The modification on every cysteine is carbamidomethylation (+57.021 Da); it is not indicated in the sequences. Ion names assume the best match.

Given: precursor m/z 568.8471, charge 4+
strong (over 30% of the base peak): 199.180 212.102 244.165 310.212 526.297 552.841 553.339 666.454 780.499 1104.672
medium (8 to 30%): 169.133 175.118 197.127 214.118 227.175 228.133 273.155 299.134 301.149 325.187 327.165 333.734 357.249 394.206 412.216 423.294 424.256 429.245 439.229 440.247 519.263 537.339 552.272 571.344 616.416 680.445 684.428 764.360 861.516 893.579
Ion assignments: 244.165 is y(2) | 357.249 is y(3) | 666.454 is y(6) | 333.734 is y(6)++ | 780.499 is y(7) | 893.579 is y(8) | 1104.672 is y(10) | 552.841 is y(10)++ | 227.175 is b(2) | 571.344 is b(6) | 684.428 is b(7) | 553.339 is b(6)-H2O | 199.180 is a(2) | 169.133 is int PV-CO | 197.127 is int PV | 212.102 is int PN | 214.118 is int GGV | 228.133 is int NI | 301.149 is int SGGV | 310.212 is int VLP | 325.187 is int LPN | 423.294 is int PVLL | 424.256 is int VLPN | 439.229 is int PNIN
Peptide matches:
* LLSGVTIASGGVLPNINPVLLPK, 90%
Modifications: none
Theoretical neutral mass: 2271.3566 Da
Precursor mass error: +1.2 ppm
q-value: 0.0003
Precursor neutral mass: 2271.359 Da

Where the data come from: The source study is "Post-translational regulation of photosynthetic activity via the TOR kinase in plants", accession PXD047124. Source organism: Nicotiana benthamiana. Recorded for this sample: material: leaf; treatment: vehicle (DMSO). For digestion, trypsin was used. For these measurements the instrument was Q Exactive and fragmentation was done by HCD.